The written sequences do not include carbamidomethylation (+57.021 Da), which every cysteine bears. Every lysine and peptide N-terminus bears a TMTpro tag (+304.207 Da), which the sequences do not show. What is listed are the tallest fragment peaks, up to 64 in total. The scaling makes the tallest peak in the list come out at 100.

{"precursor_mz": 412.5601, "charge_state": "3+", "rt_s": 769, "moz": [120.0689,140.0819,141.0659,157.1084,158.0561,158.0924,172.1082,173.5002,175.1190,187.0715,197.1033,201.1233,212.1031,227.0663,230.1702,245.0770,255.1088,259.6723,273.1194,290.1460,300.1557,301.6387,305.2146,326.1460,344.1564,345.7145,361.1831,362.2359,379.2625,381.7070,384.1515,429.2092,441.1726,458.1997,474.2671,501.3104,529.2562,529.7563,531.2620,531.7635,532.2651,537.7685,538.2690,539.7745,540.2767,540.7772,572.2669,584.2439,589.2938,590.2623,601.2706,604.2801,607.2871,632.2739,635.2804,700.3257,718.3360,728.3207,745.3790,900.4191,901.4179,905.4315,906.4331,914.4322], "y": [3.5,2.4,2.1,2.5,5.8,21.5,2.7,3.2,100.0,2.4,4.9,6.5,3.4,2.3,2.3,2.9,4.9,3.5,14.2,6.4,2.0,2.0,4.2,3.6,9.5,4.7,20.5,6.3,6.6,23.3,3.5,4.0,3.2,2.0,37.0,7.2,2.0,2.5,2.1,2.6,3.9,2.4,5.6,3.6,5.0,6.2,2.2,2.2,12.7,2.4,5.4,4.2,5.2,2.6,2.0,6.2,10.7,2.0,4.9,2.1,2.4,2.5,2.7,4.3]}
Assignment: GREDIADR
Confidence: confident, 99%
Also possible: none in contention
Elemental formula: C44[13C]7H87N15[15N]2O18
Calculated monoisotopic mass: 1234.6591 Da
Share of listed intensity explained: 69%
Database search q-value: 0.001
Precursor neutral mass: 1234.658 Da
Fragment assignments: 157.1084 [y1-H2O], 158.0924 [y1-NH3], 175.1190 [y1], 187.0715 [AD internal], 197.1033 [y5 3+], 227.0663 [ED-H2O internal], 245.0770 [ED internal], 259.6723 [b2 2+], 273.1194 [y2-NH3], 290.1460 [y2], 300.1557 [DIA internal], 305.2146 [whole tag], 344.1564 [y3-NH3], 361.1831 [y3], 362.2359 [b1], 381.7070 [b4 2+], 429.2092 [y7-NH3 2+], 474.2671 [y4], 501.3104 [b2-NH3], 572.2669 [y5-NH3], 589.2938 [y5], 700.3257 [y6-H2O], 718.3360 [y6], 745.3790 [b4-NH3]

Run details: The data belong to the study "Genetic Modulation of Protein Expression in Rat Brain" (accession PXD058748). The sample material stems from Rattus norvegicus. Conditions of this sample: material: whole brain. Protease for the digest: trypsin. Note that the data were acquired on Orbitrap Fusion with HCD fragmentation.